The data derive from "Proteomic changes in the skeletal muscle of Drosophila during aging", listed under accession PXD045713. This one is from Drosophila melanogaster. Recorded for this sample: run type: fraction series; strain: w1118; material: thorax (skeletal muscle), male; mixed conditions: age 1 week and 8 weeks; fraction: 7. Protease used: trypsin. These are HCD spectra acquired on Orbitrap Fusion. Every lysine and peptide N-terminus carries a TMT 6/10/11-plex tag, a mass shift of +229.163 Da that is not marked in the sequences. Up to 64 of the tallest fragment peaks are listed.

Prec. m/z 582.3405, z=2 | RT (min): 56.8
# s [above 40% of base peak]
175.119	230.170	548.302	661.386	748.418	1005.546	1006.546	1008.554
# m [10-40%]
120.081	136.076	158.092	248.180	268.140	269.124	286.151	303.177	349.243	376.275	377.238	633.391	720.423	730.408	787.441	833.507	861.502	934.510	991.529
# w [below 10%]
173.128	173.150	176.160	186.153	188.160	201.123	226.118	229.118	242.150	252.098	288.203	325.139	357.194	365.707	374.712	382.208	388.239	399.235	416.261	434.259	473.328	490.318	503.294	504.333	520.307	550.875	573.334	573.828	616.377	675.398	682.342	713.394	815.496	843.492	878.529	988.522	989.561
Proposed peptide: FGNLSIQR
Confidence: confident
Modified residues: only the fixed ones
Elemental formula: C49[13C]4H87N14[15N]O14
Share of listed intensity explained: 57%
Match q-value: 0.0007
From protein: Splicing factor 3B subunit 3 (Sf3b3, Q9W0M7)
Observed mass: 1162.666 Da
Order not shown by the fragments: none
Annotation:
mz,ion
120.081,F immonium
158.092,y1-17
173.128,internal LS-28
175.119,y1
201.123,internal LS
230.170,cleaved tag
242.150,internal IQ
286.151,y2-17
303.177,y2
349.243,a1
377.238,b1
399.235,y3-17
416.261,y3
434.259,b2
503.294,y4
520.307,a3
548.302,b3
573.334,precursor-18(2+)
573.828,precursor-17(2+)
616.377,y5
633.391,a4
661.386,b4
713.394,y6-17
720.423,a5
748.418,b5
787.441,y7
833.507,a6
843.492,b6-18
861.502,b6
989.561,b7